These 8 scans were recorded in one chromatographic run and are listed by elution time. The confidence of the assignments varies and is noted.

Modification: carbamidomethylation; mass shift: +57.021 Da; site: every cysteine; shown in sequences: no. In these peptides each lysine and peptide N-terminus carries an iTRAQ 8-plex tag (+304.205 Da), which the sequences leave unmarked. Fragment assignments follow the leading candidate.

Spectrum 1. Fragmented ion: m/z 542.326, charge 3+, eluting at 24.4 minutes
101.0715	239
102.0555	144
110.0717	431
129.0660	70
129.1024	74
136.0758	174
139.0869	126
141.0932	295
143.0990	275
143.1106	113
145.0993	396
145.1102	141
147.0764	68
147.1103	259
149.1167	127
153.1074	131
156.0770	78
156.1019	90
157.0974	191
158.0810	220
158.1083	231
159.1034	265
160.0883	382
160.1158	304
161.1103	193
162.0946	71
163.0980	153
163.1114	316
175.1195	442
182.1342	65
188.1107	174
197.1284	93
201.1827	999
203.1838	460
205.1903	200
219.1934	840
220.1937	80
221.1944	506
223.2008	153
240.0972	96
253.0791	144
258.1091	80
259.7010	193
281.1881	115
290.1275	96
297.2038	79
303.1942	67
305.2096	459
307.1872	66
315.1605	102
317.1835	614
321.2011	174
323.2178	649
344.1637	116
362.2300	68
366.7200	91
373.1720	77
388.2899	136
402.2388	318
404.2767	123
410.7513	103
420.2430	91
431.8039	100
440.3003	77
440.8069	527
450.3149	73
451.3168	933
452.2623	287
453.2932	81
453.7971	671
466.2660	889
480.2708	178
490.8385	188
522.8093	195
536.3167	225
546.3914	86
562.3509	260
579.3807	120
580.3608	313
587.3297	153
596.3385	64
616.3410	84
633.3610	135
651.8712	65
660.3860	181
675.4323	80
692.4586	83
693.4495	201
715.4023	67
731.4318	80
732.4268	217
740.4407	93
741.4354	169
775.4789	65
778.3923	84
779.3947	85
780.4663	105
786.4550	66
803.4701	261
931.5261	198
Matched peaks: 451.32 [y1 +K], 580.36 [y2 +E], 693.45 [y3 +L], 633.36 [b3 +RGD], 317.18 [b3^2+], 732.43 [b4 +V], 366.72 [b4^2+], 803.47 [b5 +A], 402.24 [b5^2+], 931.53 [b6 +Q], 466.27 [b6^2+], 522.81 [b7^2+ +L], 587.33 [b8^2+ +E], 562.35 [y2-18], 675.43 [y3-18], 616.34 [b3-17], 715.40 [b4-17], 786.46 [b5-17], 536.32 [parent-17^3+], 101.07 [imm Q], 102.06 [imm E]
Match: RGDVAQLEK isolated at M+1 (99%)
Formula: C56[13C]14H122N20[15N]2O21
Matched intensity: 27%
Neutral mass: 1623.956 Da (M+1 peak)

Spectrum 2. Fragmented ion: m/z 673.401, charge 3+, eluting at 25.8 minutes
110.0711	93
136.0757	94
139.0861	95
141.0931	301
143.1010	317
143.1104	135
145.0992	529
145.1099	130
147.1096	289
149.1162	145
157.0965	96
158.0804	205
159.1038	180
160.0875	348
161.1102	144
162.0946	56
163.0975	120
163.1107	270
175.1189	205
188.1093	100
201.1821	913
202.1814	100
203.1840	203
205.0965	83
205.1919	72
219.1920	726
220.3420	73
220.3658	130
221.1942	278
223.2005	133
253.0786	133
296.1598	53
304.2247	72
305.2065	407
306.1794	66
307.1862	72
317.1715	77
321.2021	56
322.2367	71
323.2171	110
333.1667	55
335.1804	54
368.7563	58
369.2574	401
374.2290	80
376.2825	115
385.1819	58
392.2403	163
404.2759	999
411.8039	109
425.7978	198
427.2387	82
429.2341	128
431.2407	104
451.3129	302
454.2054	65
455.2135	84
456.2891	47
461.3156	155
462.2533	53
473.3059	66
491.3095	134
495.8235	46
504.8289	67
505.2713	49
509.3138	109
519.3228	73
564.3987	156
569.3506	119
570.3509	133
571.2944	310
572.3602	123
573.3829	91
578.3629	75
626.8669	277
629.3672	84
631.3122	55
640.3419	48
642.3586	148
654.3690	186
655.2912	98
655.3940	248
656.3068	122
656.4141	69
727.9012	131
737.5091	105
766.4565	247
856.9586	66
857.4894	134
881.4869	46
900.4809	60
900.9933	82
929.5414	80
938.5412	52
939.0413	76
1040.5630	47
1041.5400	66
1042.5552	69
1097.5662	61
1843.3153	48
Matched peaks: 451.31 [y1 +K], 564.40 [y2 +L], 766.46 [y4 +SD], 881.49 [y5 +N[Deamidated]], 1097.57 [y7 +SE], 737.51 [b1 +K], 369.26 [b1^2+], 425.80 [b2^2+ +I], 461.32 [b3^2+ +A], 504.83 [b4^2+ +S], 569.35 [b5^2+ +E], 626.87 [b6^2+ +N[Deamidated]], 727.90 [b8^2+ +SD], 495.82 [b4-18^2+]
Match: KIASEN[Deamidated]SDLK (99%)
Formula: C67[13C]21H152N21[15N]3O28
Matched intensity: 15%
Neutral mass: 2017.181 Da

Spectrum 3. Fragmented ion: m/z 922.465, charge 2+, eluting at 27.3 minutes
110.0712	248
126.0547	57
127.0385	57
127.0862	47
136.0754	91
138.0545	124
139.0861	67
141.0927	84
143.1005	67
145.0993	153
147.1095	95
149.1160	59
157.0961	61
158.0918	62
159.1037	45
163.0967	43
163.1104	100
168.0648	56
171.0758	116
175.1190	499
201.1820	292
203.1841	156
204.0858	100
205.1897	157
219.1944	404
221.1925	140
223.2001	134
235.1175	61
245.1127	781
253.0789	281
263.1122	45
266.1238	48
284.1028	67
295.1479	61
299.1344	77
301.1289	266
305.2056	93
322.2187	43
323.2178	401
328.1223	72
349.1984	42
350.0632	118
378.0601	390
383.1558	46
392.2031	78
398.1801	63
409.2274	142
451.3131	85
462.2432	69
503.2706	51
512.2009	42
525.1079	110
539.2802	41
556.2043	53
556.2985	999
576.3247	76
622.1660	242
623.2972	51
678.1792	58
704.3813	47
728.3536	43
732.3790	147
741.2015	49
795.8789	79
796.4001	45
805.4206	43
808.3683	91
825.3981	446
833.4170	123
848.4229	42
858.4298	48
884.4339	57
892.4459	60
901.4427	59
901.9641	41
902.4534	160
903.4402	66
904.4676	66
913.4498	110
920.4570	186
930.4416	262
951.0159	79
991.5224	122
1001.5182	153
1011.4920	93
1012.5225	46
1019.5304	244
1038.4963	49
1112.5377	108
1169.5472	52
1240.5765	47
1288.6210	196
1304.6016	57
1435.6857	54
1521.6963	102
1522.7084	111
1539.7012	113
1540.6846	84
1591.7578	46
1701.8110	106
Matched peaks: 175.12 [y1 +R], 409.23 [y3 +PH], 556.30 [y4 +F], 728.35 [y6 +GD], 825.40 [y7 +P], 1011.49 [y9 +SV], 1112.54 [y10 +T], 1240.58 [y11 +Q], 503.27 [b2 +Q[Ammonia-loss]S], 732.38 [b4 +TQ], 833.42 [b5 +T], 920.46 [b6 +S], 1019.53 [b7 +V], 1288.62 [b10 +PGD], 1435.69 [b11 +F], 158.09 [y1-17], 295.15 [y2-17], 392.20 [y3-17], 539.28 [y4-17], 808.37 [y7-17], 902.45 [b6-18], 903.44 [b6-17], 1001.52 [b7-18], 576.32 [a3], 704.38 [a4], 991.52 [a7], 913.45 [parent-18^2+], 110.07 [imm H]
Match: Q[Ammonia-loss]STQTSVPGDFPHR (60%); alternatively QSTQ[Ammonia-loss]TSVPGDFPHR (15%); alternatively other (25%)
The doubt is over which residue is modified.
Neutral mass: 1842.915 Da

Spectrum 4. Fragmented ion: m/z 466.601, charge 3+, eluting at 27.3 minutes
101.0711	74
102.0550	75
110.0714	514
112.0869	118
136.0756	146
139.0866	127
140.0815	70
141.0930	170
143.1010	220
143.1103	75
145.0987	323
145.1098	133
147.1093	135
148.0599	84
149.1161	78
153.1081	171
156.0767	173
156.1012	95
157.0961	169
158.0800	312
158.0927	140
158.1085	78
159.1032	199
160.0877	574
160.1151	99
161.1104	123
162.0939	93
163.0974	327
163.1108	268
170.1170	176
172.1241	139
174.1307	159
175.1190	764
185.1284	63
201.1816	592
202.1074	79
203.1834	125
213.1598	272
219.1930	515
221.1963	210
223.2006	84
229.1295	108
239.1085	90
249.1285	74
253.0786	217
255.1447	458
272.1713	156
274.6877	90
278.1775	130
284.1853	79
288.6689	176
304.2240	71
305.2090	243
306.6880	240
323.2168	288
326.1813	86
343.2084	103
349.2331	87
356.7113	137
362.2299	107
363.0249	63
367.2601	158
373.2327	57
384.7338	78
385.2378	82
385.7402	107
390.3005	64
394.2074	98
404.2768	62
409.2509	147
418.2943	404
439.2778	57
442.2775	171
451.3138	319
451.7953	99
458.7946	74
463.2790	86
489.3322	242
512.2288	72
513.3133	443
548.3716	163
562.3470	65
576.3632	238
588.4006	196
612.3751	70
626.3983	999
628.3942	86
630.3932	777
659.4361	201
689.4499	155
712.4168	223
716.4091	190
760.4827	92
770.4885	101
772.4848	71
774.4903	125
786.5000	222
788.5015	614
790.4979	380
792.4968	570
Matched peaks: no assignments
Match: no confident match
Neutral mass: 1396.781 Da

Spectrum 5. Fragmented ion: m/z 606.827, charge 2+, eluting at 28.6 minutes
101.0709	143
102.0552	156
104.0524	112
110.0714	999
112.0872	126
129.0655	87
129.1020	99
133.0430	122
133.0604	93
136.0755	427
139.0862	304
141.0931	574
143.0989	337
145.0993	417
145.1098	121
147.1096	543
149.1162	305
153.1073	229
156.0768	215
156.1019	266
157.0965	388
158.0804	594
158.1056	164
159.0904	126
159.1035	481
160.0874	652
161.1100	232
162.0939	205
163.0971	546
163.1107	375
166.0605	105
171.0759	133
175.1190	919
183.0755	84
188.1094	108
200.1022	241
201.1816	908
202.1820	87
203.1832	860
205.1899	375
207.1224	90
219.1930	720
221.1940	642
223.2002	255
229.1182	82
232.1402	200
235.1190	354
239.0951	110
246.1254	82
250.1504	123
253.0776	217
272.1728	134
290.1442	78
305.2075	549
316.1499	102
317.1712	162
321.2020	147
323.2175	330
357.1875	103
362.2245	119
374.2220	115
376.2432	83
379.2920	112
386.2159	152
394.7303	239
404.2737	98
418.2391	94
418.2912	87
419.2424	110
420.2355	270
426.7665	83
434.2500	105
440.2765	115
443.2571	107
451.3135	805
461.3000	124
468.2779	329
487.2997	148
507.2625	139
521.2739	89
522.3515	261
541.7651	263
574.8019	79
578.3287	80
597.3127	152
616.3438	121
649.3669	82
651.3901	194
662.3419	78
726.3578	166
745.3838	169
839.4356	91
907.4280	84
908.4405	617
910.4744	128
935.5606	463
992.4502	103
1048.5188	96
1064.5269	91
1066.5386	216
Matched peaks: 175.12 [y1 +R], 374.22 [y3 +AQ], 487.30 [y4 +I], 616.34 [y5 +E], 745.38 [y6 +E], 468.28 [b1 +Y], 597.31 [b2 +E], 726.36 [b3 +E], 839.44 [b4 +I], 910.47 [b5 +A], 357.19 [y3-17], 440.28 [a1], 101.07 [imm Q], 102.06 [imm E], 112.09 [imm R-17], 136.08 [imm Y]
Match: YEEIAQR (80%); alternatively other (20%)
Neutral mass: 1211.639 Da

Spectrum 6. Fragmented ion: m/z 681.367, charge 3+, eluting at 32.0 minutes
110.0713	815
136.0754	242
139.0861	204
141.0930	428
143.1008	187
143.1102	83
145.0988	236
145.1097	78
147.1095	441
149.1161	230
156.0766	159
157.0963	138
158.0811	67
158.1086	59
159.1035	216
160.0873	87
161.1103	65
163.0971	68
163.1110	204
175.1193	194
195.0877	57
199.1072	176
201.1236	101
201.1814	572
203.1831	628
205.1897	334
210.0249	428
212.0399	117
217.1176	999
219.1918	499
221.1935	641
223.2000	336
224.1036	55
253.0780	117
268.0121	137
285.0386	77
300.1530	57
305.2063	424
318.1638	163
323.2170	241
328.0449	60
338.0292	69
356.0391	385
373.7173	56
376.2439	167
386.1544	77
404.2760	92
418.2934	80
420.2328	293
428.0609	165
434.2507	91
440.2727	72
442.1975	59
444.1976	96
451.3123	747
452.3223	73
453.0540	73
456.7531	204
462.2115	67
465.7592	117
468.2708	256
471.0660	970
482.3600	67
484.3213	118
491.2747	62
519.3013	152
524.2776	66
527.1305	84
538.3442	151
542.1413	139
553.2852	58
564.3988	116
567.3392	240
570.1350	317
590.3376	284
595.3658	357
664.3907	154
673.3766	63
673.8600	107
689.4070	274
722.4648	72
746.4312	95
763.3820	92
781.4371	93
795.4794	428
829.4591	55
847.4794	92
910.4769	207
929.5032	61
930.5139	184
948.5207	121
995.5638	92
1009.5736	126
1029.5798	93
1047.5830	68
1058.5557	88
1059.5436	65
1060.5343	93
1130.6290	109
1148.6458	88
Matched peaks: 451.31 [y1 +K], 564.40 [y2 +L], 722.46 [y4 +SA], 995.56 [y7 +GSE], 468.27 [b1 +Y], 567.34 [b2 +V], 781.44 [b4 +DV], 910.48 [b5 +E], 524.28 [b6^2+ +H], 440.27 [a1], 110.07 [imm H], 136.08 [imm Y]
Match: YVDVEHGSESALK (70%); alternatively other (30%)
Neutral mass: 2041.079 Da

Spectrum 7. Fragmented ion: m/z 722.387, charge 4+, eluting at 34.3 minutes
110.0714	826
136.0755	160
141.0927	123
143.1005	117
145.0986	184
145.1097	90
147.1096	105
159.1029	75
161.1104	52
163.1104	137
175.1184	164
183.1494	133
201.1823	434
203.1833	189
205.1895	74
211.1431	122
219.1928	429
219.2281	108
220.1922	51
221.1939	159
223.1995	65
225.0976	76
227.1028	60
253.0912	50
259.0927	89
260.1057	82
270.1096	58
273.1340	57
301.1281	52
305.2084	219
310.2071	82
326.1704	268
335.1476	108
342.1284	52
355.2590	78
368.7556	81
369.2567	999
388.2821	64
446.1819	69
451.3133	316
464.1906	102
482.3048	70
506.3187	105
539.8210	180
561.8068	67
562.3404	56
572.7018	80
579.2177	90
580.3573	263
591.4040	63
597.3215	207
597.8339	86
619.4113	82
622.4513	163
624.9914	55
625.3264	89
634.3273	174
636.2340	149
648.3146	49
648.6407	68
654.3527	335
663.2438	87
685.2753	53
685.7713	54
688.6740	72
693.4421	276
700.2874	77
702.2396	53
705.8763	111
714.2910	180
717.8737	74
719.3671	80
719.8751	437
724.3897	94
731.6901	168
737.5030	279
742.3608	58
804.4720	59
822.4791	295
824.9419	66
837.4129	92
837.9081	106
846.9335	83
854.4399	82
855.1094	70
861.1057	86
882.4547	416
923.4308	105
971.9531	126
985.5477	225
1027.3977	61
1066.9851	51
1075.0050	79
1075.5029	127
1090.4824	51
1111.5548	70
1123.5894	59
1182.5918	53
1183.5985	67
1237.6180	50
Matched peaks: 451.31 [y1 +K], 580.36 [y2 +E], 693.44 [y3 +I], 822.48 [y4 +E], 985.55 [y5 +Y], 561.81 [y6^2+ +H], 1237.62 [y7 +D], 724.39 [y9^2+ +PI], 846.93 [y12^2+ +GGM], 1075.01 [y16^2+], 737.50 [b1 +K], 369.26 [b1^2+], 482.30 [b3^2+ +PE], 539.82 [b4^2+ +D], 654.35 [b7^2+ +DGG], 719.88 [b8^2+ +M], 824.94 [b10^2+ +PI], 882.45 [b11^2+ +D], 634.33 [b12^3+ +H], 688.67 [b13^3+ +Y], 731.69 [b14^3+ +E], 562.34 [y2-18], 804.47 [y4-18], 717.87 [parent-17^4+], 183.15 [internal PI-28], 211.14 [internal PI], 225.10 [internal DH-28], 227.10 [internal PE], 253.09 [internal DH], 273.13 [internal HY-28], 301.13 [internal HY], 326.17 [internal PID], 342.13 [internal PED], 110.07 [imm H], 136.08 [imm Y], 1075.50 [y16^2+ M+1]
Match: KPEDDGGMPIDHYEIEK isolated at M+1 (99%)
Formula: C106[13C]21H201N30[15N]3O40S
Matched intensity: 51%
Neutral mass: 2885.519 Da (M+1 peak)

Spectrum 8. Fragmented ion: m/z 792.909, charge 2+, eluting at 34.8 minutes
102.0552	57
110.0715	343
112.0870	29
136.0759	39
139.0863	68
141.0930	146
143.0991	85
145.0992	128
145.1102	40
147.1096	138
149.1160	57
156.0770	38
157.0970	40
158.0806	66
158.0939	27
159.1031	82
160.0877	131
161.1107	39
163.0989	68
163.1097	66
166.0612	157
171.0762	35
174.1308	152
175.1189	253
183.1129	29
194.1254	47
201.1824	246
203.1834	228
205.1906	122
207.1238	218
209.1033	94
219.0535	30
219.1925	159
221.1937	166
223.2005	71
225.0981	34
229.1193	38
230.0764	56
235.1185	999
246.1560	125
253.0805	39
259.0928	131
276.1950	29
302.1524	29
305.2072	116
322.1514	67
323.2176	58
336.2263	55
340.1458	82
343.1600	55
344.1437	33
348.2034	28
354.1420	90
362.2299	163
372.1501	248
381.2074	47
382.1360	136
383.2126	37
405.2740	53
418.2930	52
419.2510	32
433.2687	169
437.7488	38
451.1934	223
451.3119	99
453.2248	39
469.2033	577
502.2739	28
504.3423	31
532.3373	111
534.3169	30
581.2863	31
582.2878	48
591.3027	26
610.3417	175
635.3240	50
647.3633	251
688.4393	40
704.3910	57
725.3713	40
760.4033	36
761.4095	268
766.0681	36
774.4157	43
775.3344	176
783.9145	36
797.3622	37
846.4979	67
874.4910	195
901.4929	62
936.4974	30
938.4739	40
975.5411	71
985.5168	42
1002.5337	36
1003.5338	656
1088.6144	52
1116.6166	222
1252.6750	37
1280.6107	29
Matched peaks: 372.15 [y3 +HSE], 469.20 [y4 +P], 582.29 [y5 +I], 362.23 [b1 +G], 433.27 [b2 +A], 532.34 [b3 +V], 647.36 [b4 +D], 704.39 [b5 +G], 761.41 [b6 +G], 874.49 [b7 +I], 1003.53 [b8 +E], 1116.62 [b9 +I], 354.14 [y3-18], 451.19 [y4-18], 985.52 [b8-18], 405.27 [a2], 504.34 [a3], 846.50 [a7], 975.54 [a8], 783.91 [parent-18^2+], 230.08 [internal DGG], 322.15 [internal PHS], 343.16 [internal AVDG], 348.20 [internal IPH], 102.06 [imm E], 110.07 [imm H]
Match: GAVDGGIEIPHSE (99%)
Formula: C61[13C]7H109N18[15N]O24
Matched intensity: 39%
Neutral mass: 1583.803 Da
Termini: one end was not made by the enzyme

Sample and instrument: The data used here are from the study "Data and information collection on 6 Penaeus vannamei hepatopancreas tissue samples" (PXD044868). Source species: Penaeus vannamei. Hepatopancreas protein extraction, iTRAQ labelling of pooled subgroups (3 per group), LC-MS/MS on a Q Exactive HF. Peptides were produced with trypsin as the protease. Run on Q Exactive HF.